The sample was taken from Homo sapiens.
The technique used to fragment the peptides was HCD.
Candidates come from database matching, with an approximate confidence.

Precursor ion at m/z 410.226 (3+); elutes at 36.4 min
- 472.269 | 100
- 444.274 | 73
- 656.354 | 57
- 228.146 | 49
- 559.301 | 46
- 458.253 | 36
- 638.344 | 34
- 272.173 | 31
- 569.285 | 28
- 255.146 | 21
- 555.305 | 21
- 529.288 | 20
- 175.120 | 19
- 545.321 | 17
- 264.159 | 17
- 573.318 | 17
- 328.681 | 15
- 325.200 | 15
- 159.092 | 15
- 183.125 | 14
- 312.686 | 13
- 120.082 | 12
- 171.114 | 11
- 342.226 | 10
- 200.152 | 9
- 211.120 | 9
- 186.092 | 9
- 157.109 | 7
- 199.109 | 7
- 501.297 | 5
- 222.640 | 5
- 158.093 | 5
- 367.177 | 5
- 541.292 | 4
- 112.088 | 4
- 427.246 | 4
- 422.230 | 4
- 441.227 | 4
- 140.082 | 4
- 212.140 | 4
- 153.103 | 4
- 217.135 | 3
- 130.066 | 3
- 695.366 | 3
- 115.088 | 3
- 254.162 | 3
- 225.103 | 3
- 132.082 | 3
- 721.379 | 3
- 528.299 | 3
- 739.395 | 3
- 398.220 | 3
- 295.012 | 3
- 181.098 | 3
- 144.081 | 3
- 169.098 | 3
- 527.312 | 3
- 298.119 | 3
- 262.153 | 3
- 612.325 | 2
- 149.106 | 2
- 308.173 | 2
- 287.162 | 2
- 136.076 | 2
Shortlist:
- RAPFTPTWPR (99%)
Modifications: none
Formula: C58H85N17O13
Protein: Cathepsin O (CTSO, P43234)
Residues: 26-35
Taxon: Homo sapiens
Neutral mass: 1227.656 Da
Peak annotations: 175.120 [y1] | 272.173 [y2] | 458.253 [y3] | 559.301 [y4] | 656.354 [y5] | 328.681 [y5²⁺] | 228.146 [b2] | 325.200 [b3] | 472.269 [b4] | 573.318 [b5] | 287.162 [b5²⁺] | 157.109 [y1-H2O] | 158.093 [y1-NH3] | 254.162 [y2-H2O] | 255.146 [y2-NH3] | 441.227 [y3-NH3] | 541.292 [y4-H2O] | 638.344 [y5-H2O] | 739.395 [y6-H2O] | 211.120 [b2-NH3] | 308.173 [b3-NH3] | 555.305 [b5-H2O] | 200.152 [a2] | 444.274 [a4] | 545.321 [a5] | 169.098 [AP internal] | 171.114 [TP-CO internal] | 181.098 [TP-H2O internal] | 199.109 [TP internal] | 112.088 [imm(R-NH3)] | 120.082 [imm(F)] | 159.092 [imm(W)]